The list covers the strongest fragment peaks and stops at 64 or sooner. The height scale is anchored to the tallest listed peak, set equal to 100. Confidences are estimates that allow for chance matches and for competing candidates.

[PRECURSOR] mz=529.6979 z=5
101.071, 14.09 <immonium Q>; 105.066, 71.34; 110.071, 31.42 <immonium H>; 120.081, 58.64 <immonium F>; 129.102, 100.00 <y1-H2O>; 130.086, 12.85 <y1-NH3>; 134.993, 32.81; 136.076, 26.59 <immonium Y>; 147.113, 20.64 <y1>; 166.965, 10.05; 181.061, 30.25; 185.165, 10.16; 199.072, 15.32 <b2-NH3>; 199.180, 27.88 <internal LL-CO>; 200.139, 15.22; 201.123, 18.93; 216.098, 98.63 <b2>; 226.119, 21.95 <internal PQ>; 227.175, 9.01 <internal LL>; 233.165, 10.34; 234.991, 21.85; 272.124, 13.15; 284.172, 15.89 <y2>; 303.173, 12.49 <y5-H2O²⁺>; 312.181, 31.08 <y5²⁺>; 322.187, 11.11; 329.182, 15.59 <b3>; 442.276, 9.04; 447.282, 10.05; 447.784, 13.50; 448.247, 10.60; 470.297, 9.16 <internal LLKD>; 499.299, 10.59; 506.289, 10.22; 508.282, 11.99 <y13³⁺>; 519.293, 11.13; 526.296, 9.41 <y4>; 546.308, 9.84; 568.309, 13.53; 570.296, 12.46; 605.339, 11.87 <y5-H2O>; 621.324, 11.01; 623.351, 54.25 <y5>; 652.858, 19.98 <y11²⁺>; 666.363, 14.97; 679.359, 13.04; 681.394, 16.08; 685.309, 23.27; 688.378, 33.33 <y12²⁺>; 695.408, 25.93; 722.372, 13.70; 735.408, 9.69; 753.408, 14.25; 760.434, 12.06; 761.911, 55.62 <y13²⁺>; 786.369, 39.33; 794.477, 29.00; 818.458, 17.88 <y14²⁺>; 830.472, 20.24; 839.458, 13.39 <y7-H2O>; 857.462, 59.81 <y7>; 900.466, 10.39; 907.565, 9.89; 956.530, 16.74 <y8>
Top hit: SQLLKDPQVLFAGYKVPHPLEHK
Conf.: 99%
Close rivals: none found
PTMs: none; Matched intensity: 57%; Backbone bonds with an ion: 12 of 22; Residues whose order the peaks leave open: S1-Q2, L4-V9, G13-K15, P17-H18, L20-E21

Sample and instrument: The sample was prepared from Homo sapiens. The sample: run type: fraction series; material: ureter tissue; clinical group: healthy; extract: whole tissue protein extract, OFFGel isoelectric focusing prefractionation, tryptic digest; method: Q Exactive, 120 min reversed-phase gradient, DDA; fraction: OFFGel fraction 4. The digesting enzyme was trypsin. Ion dissociation was performed by HCD.